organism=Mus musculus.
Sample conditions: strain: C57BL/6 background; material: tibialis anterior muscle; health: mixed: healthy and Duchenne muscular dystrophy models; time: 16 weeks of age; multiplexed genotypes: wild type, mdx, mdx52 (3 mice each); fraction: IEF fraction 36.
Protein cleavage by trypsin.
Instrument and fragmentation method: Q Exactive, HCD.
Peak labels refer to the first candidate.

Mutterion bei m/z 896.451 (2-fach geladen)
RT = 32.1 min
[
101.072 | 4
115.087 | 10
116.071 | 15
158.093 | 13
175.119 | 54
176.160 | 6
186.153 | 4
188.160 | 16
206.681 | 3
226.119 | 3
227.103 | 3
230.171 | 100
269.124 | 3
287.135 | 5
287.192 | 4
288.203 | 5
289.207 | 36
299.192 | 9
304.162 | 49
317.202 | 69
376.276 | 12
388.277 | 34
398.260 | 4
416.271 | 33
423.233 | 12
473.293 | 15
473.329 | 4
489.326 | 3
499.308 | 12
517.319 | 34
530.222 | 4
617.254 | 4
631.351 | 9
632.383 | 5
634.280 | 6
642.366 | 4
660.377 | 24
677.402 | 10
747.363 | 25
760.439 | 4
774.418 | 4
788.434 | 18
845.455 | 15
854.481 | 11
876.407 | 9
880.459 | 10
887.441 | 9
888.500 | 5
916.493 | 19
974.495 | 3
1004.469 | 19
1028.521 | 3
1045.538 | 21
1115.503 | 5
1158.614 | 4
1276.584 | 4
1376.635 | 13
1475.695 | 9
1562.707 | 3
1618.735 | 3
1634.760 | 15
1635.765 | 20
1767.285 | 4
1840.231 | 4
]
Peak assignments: 101.072 imm. Q | 158.093 y1-NH3 | 175.119 y1 | 230.171 tag ion | 287.135 y2-NH3 | 289.207 a1 | 304.162 y2 | 317.202 b1 | 388.277 a2 | 398.260 b2-H2O | 416.271 b2 | 489.326 a3 | 499.308 b3-H2O | 517.319 b3 | 530.222 y4-NH3 | 617.254 y5-NH3 | 632.383 a4 | 634.280 y5 | 642.366 b4-H2O | 660.377 b4 | 747.363 y6 | 760.439 a5 | 788.434 b5 | 845.455 b6 | 876.407 y7 | 887.441 p-H2O 2+ | 888.500 a7 | 916.493 b7 | 1004.469 y9 | 1045.538 b8 | 1115.503 y10-NH3 | 1158.614 b9 | 1376.635 y12 | 1475.695 y13
Putative IDs:
- [TMT6plex]-SVTE[Methyl]QGAELSNEER (confidence 90%)
PTMs: a TMT 6/10/11-plex tag on the N-terminus and methylation on E4
Molecular formula: C70[13C]4H123N20[15N]O30
Calculated monoisotopic mass: 1790.8849 Da
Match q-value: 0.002
Observed mass: 1790.887 Da
Residues the ladder does not order: S10-E12